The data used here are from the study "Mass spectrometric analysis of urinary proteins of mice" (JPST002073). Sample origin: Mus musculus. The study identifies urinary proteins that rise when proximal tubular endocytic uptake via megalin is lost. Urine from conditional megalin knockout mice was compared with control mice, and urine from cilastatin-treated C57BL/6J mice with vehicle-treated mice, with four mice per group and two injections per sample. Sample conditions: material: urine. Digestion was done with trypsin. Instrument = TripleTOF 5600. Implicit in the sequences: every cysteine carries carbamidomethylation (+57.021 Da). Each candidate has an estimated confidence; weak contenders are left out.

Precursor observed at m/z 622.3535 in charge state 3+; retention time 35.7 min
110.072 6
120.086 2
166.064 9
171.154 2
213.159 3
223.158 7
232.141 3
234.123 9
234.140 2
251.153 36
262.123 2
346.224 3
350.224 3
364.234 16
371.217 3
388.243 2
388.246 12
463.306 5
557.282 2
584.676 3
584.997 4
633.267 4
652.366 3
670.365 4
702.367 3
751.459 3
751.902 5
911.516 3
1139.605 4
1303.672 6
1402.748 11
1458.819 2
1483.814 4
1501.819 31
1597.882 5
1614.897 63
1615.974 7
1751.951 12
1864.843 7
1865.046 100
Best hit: IHLVVFNNLQLADGRR, fairly high, 90%
Modifications: none
Molecular formula: C83H137N27O22
Explained intensity: 79%
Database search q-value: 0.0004
Species: Mus musculus
Matched peaks: 110.072: immonium H | 213.159: internal LV | 223.158: a2+ | 251.153: b2+ | 346.224: b3-H2O+ | 364.234: b3+ | 371.217: y3-NH3+ | 388.243: y3+ | 463.306: b4+ | 557.282: y5-NH3+ | 670.365: y6-NH3+ | 911.516: y8-NH3+ | 1139.605: y10-NH3+ | 1303.672: y11+ | 1402.748: y12+ | 1483.814: y13-H2O+ | 1501.819: y13+ | 1597.882: y14-NH3+ | 1614.897: y14+ | 1751.951: y15+ | 1865.046: precursor+